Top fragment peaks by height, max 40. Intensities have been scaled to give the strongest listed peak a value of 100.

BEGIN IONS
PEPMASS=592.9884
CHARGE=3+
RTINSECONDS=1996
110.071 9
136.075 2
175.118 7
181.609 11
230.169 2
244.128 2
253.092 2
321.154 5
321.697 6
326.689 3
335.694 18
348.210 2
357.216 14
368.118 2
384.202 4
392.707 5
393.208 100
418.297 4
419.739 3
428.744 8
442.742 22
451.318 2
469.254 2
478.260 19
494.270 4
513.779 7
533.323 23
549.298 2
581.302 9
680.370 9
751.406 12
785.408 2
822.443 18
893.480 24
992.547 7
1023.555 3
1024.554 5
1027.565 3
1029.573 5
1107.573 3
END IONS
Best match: [+304.2071]-LDHDVAAAVSGVYR
How sure: 99%
PTMs: a TMTpro tag on the N-terminus
Precursor error: -3.2 ppm
Bond coverage: 11 of 13
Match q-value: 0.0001
Protein: Biogenesis of lysosome-related organelles complex 1 subunit 3 (BLOC1S3, Q6QNY0)
Observed mass: 1775.943 Da
Identified fragments: 110.071: immonium H, 136.075: immonium Y, 175.118: y1, 244.128: int VSG, 253.092: int DH, 321.154: y2-NH3, 326.689: b3-H2O 2+, 335.694: b3 2+, 368.118: int DHD, 384.202: b4-H2O 2+, 393.208: b4 2+, 418.297: b1, 442.742: b5 2+, 469.254: b6-H2O 2+, 478.260: b6 2+, 494.270: y4, 513.779: b7 2+, 533.323: b2, 549.298: b8 2+, 581.302: y5, 680.370: y6, 751.406: y7, 785.408: b4, 822.443: y8, 893.480: y9, 992.547: y10, 1107.573: y11

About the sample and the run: Biological source: Homo sapiens. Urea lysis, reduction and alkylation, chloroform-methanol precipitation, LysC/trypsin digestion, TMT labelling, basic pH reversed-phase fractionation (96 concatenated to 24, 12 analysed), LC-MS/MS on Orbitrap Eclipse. Sample details: material: Merkel cell carcinoma cells. Digestion of the proteins employed trypsin. How were the spectra acquired? On Orbitrap Eclipse, using HCD.